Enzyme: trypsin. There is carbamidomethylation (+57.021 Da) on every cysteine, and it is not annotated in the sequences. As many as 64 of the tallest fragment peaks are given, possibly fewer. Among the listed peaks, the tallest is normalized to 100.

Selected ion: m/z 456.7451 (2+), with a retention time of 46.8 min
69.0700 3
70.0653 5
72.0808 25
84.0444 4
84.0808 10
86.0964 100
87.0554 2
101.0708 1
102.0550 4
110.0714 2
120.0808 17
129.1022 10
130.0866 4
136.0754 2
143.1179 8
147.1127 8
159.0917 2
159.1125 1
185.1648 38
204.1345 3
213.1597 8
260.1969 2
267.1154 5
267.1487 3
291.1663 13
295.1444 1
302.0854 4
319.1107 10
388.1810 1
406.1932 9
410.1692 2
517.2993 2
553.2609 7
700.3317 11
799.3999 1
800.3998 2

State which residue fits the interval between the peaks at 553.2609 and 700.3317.
The step is 147.0708; phenylalanine (F) has residue mass 147.0684 and matches it.

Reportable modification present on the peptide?
Negative.

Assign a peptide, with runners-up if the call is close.
IVFFDSGK - 99%

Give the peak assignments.
immonium V (72.08); immonium K-NH3 (84.08); immonium L/I (86.10); immonium F (120.08); y1-H2O (129.10); y1-NH3 (130.09); y1 (147.11); a2 (185.16); y2 (204.13); b2 (213.16); internal FF-CO (267.15); y3 (291.17); internal FF (295.14); y4-H2O (388.18); y4 (406.19); internal FFD (410.17); y5 (553.26); y6 (700.33); y7 (799.40)

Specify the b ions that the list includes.
b2.

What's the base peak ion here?
At m/z 86.0964: immonium L/I, corresponding to the immonium ion of leucine or isoleucine.